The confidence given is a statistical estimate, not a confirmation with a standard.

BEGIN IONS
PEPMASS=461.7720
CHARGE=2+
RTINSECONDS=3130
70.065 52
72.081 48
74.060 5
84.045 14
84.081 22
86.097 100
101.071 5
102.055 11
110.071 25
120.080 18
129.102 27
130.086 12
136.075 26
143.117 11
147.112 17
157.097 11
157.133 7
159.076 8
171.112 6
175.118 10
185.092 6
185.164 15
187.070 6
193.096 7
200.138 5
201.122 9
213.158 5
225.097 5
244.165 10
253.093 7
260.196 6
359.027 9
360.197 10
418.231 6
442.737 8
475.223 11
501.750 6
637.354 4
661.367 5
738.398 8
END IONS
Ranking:
1. IDIHSLPK (confidence 90%)
PTMs: none | Intensity explained: 48% | Protein: TFAM (MEDL_12468, A0A8S3QLQ9) | Location: 45-52 | Protein's organism: Mytilus edulis | Neutral mass: 921.529 Da
Peak annotations:
86.097  Imm-L/I
70.065  Imm-P
129.102  y1-H2O
110.071  Imm-H
84.081  Imm-K-NH3
147.112  y1
130.086  y1-NH3
244.165  y2
201.122  a2
661.367  b6-H2O

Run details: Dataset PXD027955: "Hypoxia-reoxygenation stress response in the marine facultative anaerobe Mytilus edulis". Sampled organism(s): Mytilus edulis. Digestion enzyme: trypsin. Run on Q Exactive.